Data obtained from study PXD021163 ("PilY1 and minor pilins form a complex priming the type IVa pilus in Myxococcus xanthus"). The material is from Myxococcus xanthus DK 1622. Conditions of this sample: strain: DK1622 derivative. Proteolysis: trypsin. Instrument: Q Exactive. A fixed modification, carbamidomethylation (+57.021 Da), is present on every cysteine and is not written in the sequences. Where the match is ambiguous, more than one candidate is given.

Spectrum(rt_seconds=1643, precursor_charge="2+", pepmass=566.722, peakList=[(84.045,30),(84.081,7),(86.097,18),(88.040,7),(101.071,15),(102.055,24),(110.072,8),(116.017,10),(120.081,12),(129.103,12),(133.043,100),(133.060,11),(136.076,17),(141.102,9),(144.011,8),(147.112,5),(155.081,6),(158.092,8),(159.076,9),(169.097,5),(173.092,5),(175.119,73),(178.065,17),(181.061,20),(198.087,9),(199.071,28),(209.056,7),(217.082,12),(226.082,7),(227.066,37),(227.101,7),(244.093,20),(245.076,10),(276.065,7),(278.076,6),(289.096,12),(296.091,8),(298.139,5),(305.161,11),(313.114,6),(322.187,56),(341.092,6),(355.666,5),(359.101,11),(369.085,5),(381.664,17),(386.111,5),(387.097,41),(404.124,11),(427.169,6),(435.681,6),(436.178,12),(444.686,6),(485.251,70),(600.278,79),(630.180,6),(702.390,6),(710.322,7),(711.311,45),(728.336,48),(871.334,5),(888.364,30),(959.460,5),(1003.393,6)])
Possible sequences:
1. EDCQDYFR - 99%
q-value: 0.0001
Species: Myxococcus xanthus
Annotation: E-H2O immonium 84.045, D immonium 88.040, Q immonium 101.071, a1 102.055, F immonium 120.081, C(cam) immonium 133.043, Y immonium 136.076, y1-NH3 158.092, y1 175.119, a2 217.082, b2-H2O 227.066, int QD 244.093, b2 245.076, int DC 276.065, int CQ 289.096, y2-NH3 305.161, y2 322.187, y5-H2O^2+ 355.666, b3-H2O 387.097, int DCQ 404.124, y6-H2O^2+ 435.681, y6-NH3^2+ 436.178, y6^2+ 444.686, y3 485.251, y4 600.278, b5-H2O 630.180, y5-H2O 710.322, y5-NH3 711.311, y5 728.336, y6-NH3 871.334, y6 888.364, y7 1003.393